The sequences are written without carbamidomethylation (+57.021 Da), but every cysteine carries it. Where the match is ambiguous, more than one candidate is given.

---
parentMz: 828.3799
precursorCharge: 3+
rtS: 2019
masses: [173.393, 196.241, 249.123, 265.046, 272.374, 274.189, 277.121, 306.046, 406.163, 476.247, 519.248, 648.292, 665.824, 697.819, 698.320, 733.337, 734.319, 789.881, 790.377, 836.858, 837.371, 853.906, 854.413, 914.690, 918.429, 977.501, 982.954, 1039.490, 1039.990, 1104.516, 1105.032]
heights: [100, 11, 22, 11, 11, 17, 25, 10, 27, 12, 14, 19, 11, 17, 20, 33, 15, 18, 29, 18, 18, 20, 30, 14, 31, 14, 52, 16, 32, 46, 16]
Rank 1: FQ[Deamidated]ELEEQLAAM[Oxidation]EAEGAKDSDVR
Assignment confidence: 90%
Modified residues: deamidation on Q2 and oxidation on M11; Elemental formula: C103H163N27O42S; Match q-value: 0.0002; Protein: DNA-directed RNA polymerase subunit beta' (rpoC, A0A0D8FX28); Protein positions: 181-202; Species: Ferrimicrobium acidiphilum; Measured neutral mass: 2482.118 Da
Assigned peaks: y2 274.19, y4 476.25, y13(2+) 697.82, y14(2+) 733.34, y15(2+) 789.88, y16(2+) 853.91, y17(2+) 918.43, y18(2+) 982.95, y19(2+) 1039.49, b2 277.12, b3 406.16, b4 519.25, b5 648.29, a2 249.12, y13(2+) 13C 698.32, y15(2+) 13C 790.38, y16(2+) 13C 854.41, y19(2+) 13C 1039.99

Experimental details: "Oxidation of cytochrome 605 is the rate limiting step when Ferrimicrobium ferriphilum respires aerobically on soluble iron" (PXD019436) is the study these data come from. The sample originates from Ferrimicrobium acidiphilum DSM 19497. The sample was digested using trypsin. Spectra were recorded on Orbitrap Fusion using HCD fragmentation.